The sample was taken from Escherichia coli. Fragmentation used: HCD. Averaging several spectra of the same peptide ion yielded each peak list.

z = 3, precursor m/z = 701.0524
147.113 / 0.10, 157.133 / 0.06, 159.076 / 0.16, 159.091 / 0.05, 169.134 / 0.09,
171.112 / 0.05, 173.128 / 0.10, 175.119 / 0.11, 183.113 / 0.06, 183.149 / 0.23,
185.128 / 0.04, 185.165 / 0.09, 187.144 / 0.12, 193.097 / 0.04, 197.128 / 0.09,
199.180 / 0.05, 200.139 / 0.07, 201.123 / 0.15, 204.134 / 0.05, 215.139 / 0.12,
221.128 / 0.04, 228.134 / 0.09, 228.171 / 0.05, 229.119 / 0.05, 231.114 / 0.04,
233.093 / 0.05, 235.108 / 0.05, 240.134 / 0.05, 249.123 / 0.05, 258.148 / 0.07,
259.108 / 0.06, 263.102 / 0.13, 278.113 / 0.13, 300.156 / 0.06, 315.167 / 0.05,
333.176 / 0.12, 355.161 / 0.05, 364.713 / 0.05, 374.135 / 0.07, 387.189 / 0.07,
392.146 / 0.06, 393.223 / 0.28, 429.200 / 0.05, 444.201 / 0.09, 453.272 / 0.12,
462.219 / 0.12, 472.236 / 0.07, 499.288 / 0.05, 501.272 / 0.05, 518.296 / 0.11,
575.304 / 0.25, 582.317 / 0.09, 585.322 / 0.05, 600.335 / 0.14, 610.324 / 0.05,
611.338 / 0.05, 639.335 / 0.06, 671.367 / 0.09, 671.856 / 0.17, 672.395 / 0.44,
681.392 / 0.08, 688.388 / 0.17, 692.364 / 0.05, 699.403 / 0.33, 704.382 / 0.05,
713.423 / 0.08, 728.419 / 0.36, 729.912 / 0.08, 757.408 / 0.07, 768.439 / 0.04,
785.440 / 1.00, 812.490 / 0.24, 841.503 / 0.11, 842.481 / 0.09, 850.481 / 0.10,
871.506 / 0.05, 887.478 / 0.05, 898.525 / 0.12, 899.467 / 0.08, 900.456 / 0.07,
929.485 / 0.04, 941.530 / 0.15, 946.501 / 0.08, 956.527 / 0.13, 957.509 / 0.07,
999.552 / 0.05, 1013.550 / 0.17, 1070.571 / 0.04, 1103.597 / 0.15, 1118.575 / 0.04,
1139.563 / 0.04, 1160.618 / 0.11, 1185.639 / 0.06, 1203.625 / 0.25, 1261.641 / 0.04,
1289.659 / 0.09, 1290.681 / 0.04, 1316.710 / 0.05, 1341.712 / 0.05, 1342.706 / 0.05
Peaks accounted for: 147.113 y(1)+; 173.128 int TV-CO; 183.113 int TV-H2O; 201.123 int TV; 228.171 b(2)+; 229.119 int DL; 235.108 int FD-CO; 263.102 int FD; 315.167 y(2)-H2O+; 333.176 y(2)+; 374.135 int EFD-H2O; 392.146 int EFD; 393.223 y(6)++; 429.200 int LEE(+57.02); 453.272 int PLLE; 462.219 y(3)+; 499.288 b(5)+; 575.304 y(4)+; 600.335 b(6)+; 639.335 int PLLEE(+57.02); 671.367 y(5)-NH3+; 681.392 b(7)-H2O+; 688.388 y(5)+; 699.403 b(7)+; 785.440 y(6)+; 812.490 b(8)+; 898.525 y(7)+; 941.530 b(9)+; 1013.550 y(8)+; 1160.618 y(9)+; 1203.625 b(11)+; 1289.659 y(10)+; 1290.681 y(10)+ M+1; 1316.710 b(12)+
Hits:
  VKVGDTVIEFDLPLLEE(+57.02)K 75%
  VKVGDTVIEFDLPLLEEK(+57.02) 20%
Localization is not certain.
Protein: PTS system glucose-specific EIIA component (crr, P69783) | Protein's organism: Escherichia coli